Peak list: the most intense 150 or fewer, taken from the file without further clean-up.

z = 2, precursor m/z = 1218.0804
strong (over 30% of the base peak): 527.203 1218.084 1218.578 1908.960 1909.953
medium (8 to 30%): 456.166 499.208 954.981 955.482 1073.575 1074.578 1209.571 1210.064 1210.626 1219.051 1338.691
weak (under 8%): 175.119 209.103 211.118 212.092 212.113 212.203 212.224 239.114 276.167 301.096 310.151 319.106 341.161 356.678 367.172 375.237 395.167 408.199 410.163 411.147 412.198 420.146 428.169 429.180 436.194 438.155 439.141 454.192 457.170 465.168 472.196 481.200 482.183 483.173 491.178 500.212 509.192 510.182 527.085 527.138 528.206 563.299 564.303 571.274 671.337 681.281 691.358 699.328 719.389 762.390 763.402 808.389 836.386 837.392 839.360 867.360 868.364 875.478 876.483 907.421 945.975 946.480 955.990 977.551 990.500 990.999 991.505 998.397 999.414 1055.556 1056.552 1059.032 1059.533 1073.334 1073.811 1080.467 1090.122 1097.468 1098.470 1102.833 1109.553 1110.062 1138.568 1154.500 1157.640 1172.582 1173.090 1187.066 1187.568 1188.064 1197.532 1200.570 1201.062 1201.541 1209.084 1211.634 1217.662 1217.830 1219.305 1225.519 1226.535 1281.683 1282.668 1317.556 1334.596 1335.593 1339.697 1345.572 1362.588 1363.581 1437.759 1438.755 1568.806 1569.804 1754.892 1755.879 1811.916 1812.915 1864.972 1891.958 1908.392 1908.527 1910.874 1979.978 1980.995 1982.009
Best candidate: C(cam)GTHAPGWMVGAHPTLAQGMVTR
Certainty: 99%
Mods: carbamidomethylation on C1 | Precursor mass error: +0.2 ppm | Neutral mass: 2434.146 Da
Annotated peaks:
175.119 → y1
209.103 → int HA
211.118 → int TH-CO
239.114 → int TH
276.167 → y2
301.096 → b3-H2O
310.151 → int THA
319.106 → b3
341.161 → int PGW
367.172 → int GTHA
375.237 → y3
412.198 → int APGW
428.169 → a4
438.155 → b4-H2O
456.166 → b4
457.170 → b4 iso1
499.208 → a5
500.212 → a5 iso1
509.192 → b5-H2O
527.203 → b5
528.206 → b5 iso1
563.299 → y5
564.303 → y5 iso1
571.274 → int PGWMV
681.281 → b7
691.358 → y6
719.389 → y14^2
762.390 → y7
839.360 → a8
867.360 → b8
868.364 → b8 iso1
875.478 → y8
876.483 → y8 iso1
945.975 → y18-H2O^2
946.480 → y18-H2O^2 iso1
954.981 → y18^2
955.482 → y18^2 iso1
955.990 → y18^2 iso2
990.500 → y19^2
990.999 → y19^2 iso1
991.505 → y19^2 iso2
998.397 → b9
1055.556 → y10-H2O
1056.552 → y10-NH3
1059.032 → y20^2
1059.533 → y20^2 iso1
1073.575 → y10
1074.578 → y10 iso1
1097.468 → b10
1098.470 → b10 iso1
1109.553 → y21^2
1110.062 → y21^2 iso1
1154.500 → b11
1197.532 → a12
1209.084 → p-H2O^2
1209.571 → p-NH3^2
1210.064 → p-NH3^2 iso1
1210.626 → y11
1211.634 → y11 iso1
1218.084 → p^2
1218.578 → p^2 iso1
1225.519 → b12
1281.683 → y12
1334.596 → a13
1335.593 → a13 iso1
1338.691 → y13
1339.697 → y13 iso1
1362.588 → b13
1363.581 → b13 iso1
1437.759 → y14
1438.755 → y14 iso1
1568.806 → y15
1569.804 → y15 iso1
1754.892 → y16
1811.916 → y17
1812.915 → y17 iso1
1891.958 → y18-NH3
1908.960 → y18
1909.953 → y18 iso1
1979.978 → y19
1980.995 → y19 iso1
1982.009 → y19 iso2

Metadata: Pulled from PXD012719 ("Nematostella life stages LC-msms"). Taxon: Nematostella vectensis. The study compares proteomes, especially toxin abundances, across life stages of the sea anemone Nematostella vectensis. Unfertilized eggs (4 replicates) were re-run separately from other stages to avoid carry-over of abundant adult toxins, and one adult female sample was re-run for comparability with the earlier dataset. Protease: trypsin. Spectra were acquired by HCD fragmentation; the instrument was Q Exactive.